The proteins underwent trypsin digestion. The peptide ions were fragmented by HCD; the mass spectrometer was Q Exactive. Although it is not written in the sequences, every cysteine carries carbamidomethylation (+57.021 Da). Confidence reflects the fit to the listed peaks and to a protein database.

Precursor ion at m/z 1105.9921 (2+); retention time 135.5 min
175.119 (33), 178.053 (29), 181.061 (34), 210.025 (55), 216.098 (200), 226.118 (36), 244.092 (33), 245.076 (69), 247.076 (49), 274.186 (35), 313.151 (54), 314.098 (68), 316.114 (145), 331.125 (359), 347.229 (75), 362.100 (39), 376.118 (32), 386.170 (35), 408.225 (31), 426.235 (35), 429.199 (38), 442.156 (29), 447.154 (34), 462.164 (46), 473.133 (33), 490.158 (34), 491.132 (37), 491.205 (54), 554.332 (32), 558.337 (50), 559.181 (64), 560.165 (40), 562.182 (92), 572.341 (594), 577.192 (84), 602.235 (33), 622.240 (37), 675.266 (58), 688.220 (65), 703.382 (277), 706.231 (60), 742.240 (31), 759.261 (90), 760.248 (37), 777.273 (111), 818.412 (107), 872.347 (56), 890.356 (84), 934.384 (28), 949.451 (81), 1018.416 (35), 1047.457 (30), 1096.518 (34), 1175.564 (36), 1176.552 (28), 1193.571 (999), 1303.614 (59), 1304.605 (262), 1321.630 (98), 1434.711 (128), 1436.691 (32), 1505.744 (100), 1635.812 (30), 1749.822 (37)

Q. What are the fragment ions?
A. 347.23 = y3 +SLK, 572.34 = y5 +PQ, 703.38 = y6 +M, 818.41 = y7 +D, 949.45 = y8 +M, 1096.52 = y9 +F, 1193.57 = y10 +P, 1321.63 = y11 +Q, 1434.71 = y12 +L, 1505.74 = y13 +A, 1749.82 = y15 +DE, 216.10 = b2 +SQ, 331.13 = b3 +D, 462.16 = b4 +M, 577.19 = b5 +D, 706.23 = b6 +E, 777.27 = b7 +A, 890.36 = b8 +L, 1018.42 = b9 +Q, 554.33 = y5-H2O, 1175.56 = y10-H2O, 1176.55 = y10-NH3, 1303.61 = y11-H2O, 1304.61 = y11-NH3, 314.10 = b3-NH3, 559.18 = b5-H2O, 560.17 = b5-NH3, 688.22 = b6-H2O, 759.26 = b7-H2O, 760.25 = b7-NH3, 872.35 = b8-H2O, 226.12 = int. QP, 244.09 = int. QD, 245.08 = int. DE, 247.08 = int. DM, 313.15 = int. PQS, 316.11 = int. DEA, 362.10 = int. DMD, 376.12 = int. MDE, 426.24 = int. PQSL, 429.20 = int. DEAL, 447.15 = int. MDEA, 490.16 = int. QDMD, 622.24 = int. PFMDM

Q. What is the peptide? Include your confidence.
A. SQDMDEALQPFMDMPQSLK
Probability: 99%

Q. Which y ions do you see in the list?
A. y3, y5, y6, y7, y8, y9, y10, y11, y12, y13 and y15.

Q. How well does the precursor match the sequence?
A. Calc. m/z 1105.9920, error +0.1 ppm.